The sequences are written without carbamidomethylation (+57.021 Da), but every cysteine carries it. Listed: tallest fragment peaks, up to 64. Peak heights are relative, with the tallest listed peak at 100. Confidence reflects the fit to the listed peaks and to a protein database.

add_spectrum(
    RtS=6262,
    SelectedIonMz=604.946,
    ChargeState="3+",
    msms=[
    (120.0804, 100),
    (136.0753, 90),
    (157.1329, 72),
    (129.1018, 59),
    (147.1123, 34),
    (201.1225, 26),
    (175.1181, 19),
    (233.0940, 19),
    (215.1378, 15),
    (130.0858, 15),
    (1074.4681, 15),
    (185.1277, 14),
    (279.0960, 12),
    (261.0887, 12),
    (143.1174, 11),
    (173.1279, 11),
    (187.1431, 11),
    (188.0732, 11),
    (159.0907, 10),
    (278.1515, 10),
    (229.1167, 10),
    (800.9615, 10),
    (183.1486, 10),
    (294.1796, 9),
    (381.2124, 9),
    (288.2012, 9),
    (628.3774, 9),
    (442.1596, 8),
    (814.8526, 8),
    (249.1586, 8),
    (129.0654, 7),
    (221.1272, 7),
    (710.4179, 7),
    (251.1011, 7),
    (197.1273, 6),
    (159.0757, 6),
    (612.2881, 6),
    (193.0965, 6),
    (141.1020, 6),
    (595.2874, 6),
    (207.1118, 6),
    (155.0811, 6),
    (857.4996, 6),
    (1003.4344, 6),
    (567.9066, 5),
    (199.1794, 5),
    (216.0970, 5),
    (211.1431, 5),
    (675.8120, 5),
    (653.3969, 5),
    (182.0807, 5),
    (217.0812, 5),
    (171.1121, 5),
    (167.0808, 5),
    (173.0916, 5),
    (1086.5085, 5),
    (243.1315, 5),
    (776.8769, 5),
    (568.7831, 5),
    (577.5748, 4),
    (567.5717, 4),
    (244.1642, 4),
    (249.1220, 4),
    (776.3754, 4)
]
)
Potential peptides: {"AIYDYIAADADEVSFK with a sodium ion in place of a proton (+21.982 Da); the site is not settled": "about even, 40%"}
Measured neutral mass: 1811.816 Da
Annotated peaks:
  120.0804 F immonium
  136.0753 Y immonium
  157.1329 a2
  129.1018 y1-H2O
  147.1123 y1
  201.1225 int EV-CO
  130.0858 y1-NH3
  1074.4681 y10
  185.1277 b2
  279.0960 int YD
  229.1167 int EV
  294.1796 y2
  381.2124 y3
  442.1596 int YDY
  814.8526 y14(2+)
  251.1011 int YD-CO
  1003.4344 y9
  675.8120 y12(2+)

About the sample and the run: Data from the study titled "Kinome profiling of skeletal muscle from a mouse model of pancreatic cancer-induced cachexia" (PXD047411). Sample origin: Mus musculus. Recorded for this sample: strain: C57BL/6J; material: quadriceps muscle; extract: multiplexed kinase inhibitor bead enrichment. Cleavage enzyme: trypsin. Instrument and fragmentation method: Q Exactive HF, HCD.